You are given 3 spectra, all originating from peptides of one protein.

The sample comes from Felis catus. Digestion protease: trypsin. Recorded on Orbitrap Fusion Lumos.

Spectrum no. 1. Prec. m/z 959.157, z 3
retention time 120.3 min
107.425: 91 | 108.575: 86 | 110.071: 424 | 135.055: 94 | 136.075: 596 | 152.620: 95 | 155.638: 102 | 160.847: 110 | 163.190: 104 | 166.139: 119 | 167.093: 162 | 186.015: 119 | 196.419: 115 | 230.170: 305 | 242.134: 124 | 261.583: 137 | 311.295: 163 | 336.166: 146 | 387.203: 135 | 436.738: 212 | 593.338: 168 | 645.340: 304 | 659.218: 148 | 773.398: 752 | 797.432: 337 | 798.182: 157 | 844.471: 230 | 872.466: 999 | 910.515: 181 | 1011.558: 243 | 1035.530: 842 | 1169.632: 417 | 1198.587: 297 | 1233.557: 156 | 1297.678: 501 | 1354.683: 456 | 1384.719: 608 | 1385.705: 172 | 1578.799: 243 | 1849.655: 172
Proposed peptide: [TMT6plex]-TGQEQVYYVGHSQGTTIGFIAFSR
Estimated confidence: confident, 99%
Interpreted peaks: H immonium 110.071, Y immonium 136.075, whole tag 230.170, y5 593.338, b4 645.340, b5 773.398, y7 797.432, a6 844.471, b6 872.466, y8 910.515, y9 1011.558, b7 1035.530, y11 1169.632, b8 1198.587, b10 1354.683, y13 1384.719

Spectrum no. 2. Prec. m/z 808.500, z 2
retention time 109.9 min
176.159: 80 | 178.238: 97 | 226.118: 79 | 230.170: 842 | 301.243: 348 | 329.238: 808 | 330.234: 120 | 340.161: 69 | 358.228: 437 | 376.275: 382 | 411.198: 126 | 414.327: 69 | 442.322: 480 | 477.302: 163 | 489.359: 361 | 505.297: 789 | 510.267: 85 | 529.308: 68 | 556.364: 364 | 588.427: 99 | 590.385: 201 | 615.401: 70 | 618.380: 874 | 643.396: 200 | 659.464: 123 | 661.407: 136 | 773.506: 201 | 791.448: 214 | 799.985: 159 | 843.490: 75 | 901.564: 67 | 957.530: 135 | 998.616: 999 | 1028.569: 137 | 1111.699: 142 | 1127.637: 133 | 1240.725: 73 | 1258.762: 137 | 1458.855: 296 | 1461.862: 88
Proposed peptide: [TMT6plex]-QFLPQNAVLK[TMT6plex]
Estimated confidence: confident, 99%
Interpreted peaks: internal-PQ 226.118, whole tag 230.170, a1 330.234, internal-PQN 340.161, b1 358.228, y1 376.275, internal-PQNA 411.198, a2 477.302, y2 489.359, b2 505.297, internal-PQNAV 510.267, y3 588.427, a3 590.385, b3 618.380, y4 659.464, y5 773.506, p-NH3++ 799.985, b5 843.490, y6 901.564, b6 957.530, y7 998.616, b7 1028.569, y8 1111.699, b8 1127.637, b9 1240.725, y9 1258.762

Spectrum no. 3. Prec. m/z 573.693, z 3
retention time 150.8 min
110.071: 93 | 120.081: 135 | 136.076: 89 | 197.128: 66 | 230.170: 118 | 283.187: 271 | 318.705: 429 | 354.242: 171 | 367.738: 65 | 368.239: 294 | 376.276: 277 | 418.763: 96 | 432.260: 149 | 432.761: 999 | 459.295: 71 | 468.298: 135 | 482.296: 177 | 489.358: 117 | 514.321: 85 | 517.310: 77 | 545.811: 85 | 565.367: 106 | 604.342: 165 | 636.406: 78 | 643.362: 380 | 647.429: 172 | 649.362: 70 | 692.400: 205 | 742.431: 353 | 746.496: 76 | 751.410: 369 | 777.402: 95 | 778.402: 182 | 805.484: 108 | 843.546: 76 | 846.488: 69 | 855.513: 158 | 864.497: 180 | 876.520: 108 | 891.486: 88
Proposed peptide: [TMT6plex]-MFLALAPVASIK[TMT6plex]
Estimated confidence: confident, 99%
Interpreted peaks: F immonium 120.081, whole tag 230.170, y1 376.276, y2 489.358, y4 647.429, b4 692.400, y5 746.496, b5 805.484, y6 843.546, b6 876.520

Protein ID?
Lipase A, lysosomal acid type (LIPA, A0ABI7WC50).

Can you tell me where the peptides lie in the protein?
TGQEQVYYVGHSQGTTIGFIAFSR (289-312), MFLALAPVASIK (322-333), QFLPQNAVLK (358-367).

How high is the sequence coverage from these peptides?
That is 46 of 517 residues, so 9%.